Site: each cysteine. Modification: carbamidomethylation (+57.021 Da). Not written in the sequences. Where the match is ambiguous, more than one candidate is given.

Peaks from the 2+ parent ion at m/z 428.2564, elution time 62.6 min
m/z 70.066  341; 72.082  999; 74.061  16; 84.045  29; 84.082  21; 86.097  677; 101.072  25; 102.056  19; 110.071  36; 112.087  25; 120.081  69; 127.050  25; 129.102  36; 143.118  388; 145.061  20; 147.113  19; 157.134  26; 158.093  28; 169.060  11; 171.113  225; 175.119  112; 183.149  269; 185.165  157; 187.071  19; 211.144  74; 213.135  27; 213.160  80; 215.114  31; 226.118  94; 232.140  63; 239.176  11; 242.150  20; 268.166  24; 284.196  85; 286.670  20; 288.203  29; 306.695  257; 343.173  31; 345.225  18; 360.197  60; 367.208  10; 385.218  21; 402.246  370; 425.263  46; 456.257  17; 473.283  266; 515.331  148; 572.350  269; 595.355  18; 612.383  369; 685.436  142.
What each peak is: 72.082 immonium V, 86.097 immonium L/I, 402.246 y_4, 612.383 y_6, 70.066 immonium P, 183.149 internal PI-CO, 306.695 y_6²⁺, 515.331 y_5, 175.119 y_1, 226.118 b_3-H2O, 211.144 internal PI, 232.140 y_2, 215.114 y_2-NH3, 158.093 y_1-NH3, 112.087 immonium R-NH3, 127.050 b_2-H2O, 268.166 internal PIG, 385.218 y_4-NH3, 145.061 b_2, 345.225 y_3, 595.355 y_6-NH3
Likeliest peptide: GSVPIGIGR
Estimated confidence: almost certain, 99%
Modifications: none; Elemental formula: C37H66N12O11; Monoisotopic mass: 854.4974 Da; Share of listed intensity explained: 64%; Cleavages seen: 7 of 8; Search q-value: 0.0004; Order taken from the database: G1-S2
Looks chimeric with: AVIVLQGR, charge 2, m/z 428.27; its peaks: 171.113 b_2, 284.196 b_3, 360.197 y_3, 473.283 y_4, 572.350 y_5, 685.436 y_6

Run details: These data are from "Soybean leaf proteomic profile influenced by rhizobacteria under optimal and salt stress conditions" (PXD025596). Organism of origin: Glycine max. Recorded for this sample: material: leaf; setting: growth chamber, vermiculite; time: 28 days after planting. Proteins were subjected to digestion with trypsin. Spectra from Q Exactive HF.